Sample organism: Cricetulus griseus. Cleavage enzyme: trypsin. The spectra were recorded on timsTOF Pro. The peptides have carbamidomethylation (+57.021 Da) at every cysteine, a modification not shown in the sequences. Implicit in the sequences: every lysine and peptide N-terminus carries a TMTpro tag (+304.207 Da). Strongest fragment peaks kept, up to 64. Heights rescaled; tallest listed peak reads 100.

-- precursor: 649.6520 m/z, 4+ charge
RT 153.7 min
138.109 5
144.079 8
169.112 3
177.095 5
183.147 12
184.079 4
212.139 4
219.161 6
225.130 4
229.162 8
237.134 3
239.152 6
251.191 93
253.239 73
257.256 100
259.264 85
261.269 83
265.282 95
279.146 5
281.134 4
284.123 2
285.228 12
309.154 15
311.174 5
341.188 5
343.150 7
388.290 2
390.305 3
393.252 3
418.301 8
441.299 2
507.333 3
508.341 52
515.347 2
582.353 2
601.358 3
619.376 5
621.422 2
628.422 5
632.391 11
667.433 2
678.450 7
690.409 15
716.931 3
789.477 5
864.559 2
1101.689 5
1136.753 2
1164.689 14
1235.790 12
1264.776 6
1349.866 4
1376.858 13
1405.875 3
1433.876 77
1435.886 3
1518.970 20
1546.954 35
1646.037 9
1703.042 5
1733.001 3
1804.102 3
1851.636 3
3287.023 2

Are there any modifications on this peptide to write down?
No modifications to list.

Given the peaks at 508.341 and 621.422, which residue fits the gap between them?
The two peaks differ by 113.081; this matches leucine or isoleucine (L/I), residue mass 113.084.

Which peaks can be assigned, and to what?
284.123 (PGE internal), 390.305 (a1), 418.301 (b1), 441.299 (b5++), 508.341 (y2), 515.347 (b2), 601.358 (y10-H2O++), 621.422 (y3), 632.391 (b9++), 678.450 (y4), 864.559 (b5-NH3), 1164.689 (b8), 1376.858 (b10), 1405.875 (a11), 1433.876 (b11), 1518.970 (a12), 1546.954 (b12), 1646.037 (b13), 1703.042 (b14), 1804.102 (b15)

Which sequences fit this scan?
LPIPRPGEVLGLVGTNGIGK, 99%

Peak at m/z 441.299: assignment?
m/z 441.299 corresponds to b5++, i.e. the first 5 residues (LPIPR), charge 2+.

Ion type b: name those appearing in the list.
b1, b2, b5, b8, b9, b10, b11, b12, b13, b14 and b15.